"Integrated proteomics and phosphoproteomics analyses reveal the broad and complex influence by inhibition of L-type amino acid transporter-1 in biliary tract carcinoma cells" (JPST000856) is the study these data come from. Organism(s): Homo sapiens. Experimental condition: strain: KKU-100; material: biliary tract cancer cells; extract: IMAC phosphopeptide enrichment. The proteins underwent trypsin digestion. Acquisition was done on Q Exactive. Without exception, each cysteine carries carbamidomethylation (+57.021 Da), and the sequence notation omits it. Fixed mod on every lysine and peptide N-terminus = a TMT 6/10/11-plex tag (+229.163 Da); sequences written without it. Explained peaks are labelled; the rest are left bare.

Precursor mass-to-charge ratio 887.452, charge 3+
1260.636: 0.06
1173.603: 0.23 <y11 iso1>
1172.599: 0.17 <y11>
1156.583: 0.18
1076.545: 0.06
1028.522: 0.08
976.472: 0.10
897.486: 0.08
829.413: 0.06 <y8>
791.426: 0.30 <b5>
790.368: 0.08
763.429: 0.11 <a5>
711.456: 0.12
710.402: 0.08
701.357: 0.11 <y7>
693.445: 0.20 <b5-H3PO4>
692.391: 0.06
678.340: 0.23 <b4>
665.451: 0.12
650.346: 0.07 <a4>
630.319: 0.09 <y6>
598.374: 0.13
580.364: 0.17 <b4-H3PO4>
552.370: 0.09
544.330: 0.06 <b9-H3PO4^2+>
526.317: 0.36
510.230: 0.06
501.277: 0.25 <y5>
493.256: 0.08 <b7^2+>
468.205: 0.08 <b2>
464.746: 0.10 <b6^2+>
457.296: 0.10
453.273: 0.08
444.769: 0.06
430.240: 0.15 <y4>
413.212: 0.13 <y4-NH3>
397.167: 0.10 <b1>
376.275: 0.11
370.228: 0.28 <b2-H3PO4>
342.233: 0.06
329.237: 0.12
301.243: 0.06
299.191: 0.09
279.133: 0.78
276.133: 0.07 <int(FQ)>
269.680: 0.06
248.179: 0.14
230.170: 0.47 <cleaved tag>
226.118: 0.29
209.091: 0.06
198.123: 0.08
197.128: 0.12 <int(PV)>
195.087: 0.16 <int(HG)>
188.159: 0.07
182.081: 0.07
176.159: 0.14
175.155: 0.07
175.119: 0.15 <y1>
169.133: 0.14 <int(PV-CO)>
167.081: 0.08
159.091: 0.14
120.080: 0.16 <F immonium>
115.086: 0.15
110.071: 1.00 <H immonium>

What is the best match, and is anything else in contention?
{"S(+79.97)APLIHGLSDTSPVFQAEAPSAR": "99%"}

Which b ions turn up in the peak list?
b1, b2, b4, b5, b6 and b7.

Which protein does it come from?
PPP2R1A-PPP2R2A-interacting phosphatase regulator 1 (PABIR1, Q96E09), residues 37 to 59.

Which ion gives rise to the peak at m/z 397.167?
m/z 397.167 corresponds to b1, i.e. the first residue (S), charge 1+.